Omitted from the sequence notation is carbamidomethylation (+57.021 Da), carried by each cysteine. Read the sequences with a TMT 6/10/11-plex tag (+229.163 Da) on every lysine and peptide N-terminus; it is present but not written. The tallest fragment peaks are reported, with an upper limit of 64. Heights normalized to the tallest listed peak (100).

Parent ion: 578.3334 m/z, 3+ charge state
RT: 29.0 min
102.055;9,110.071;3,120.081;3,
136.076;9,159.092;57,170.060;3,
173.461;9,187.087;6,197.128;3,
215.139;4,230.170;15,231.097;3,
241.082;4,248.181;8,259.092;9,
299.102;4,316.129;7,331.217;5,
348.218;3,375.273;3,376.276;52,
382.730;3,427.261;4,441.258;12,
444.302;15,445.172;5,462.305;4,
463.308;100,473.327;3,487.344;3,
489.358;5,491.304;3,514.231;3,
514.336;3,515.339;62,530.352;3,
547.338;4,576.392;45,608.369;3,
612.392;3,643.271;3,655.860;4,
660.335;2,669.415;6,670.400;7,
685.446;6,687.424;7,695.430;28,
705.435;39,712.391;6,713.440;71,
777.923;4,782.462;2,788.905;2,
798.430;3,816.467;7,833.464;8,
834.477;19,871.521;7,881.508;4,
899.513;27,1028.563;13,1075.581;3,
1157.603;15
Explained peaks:
376.276 → y(1)
463.308 → y(2)
576.392 → y(3)
705.435 → y(4)
834.477 → y(5)
331.217 → b(1)
444.302 → b(2)
515.339 → b(3)
612.392 → b(4)
713.440 → b(5)
899.513 → b(6)
1028.563 → b(7)
1157.603 → b(8)
687.424 → y(4)-H2O
816.467 → y(5)-H2O
695.430 → b(5)-H2O
881.508 → b(6)-H2O
487.344 → a(3)
685.446 → a(5)
871.521 → a(6)
231.097 → int(EE-CO)
241.082 → int(EE-H2O)
259.092 → int(EE)
316.129 → int(WE)
445.172 → int(WEE)
514.231 → int(PTWE)
643.271 → int(PTWEE)
102.055 → immonium E
159.092 → immonium W
230.170 → cleaved tag
Best candidate: TLAPTWEELSK, 99%
Formula: C74[13C]8H131N15[15N]2O23 | Calculated monoisotopic mass: 1731.9813 Da | Error: -1.7 ppm | Explained intensity: 81% | Bonds covered: 10 of 10 | Protein match: Thioredoxin domain-containing protein 5 (TXNDC5, Q8NBS9) | Location: 355-365 | Taxon: Homo sapiens | Observed mass: 1731.978 Da

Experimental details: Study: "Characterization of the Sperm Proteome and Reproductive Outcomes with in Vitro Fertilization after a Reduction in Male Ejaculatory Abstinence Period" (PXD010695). The sample comes from Homo sapiens. Conditions of this sample: material: sperm from semen; clinical group: normal. Digested with trypsin. Fragmentation was carried out by HCD, with Orbitrap Fusion as the instrument.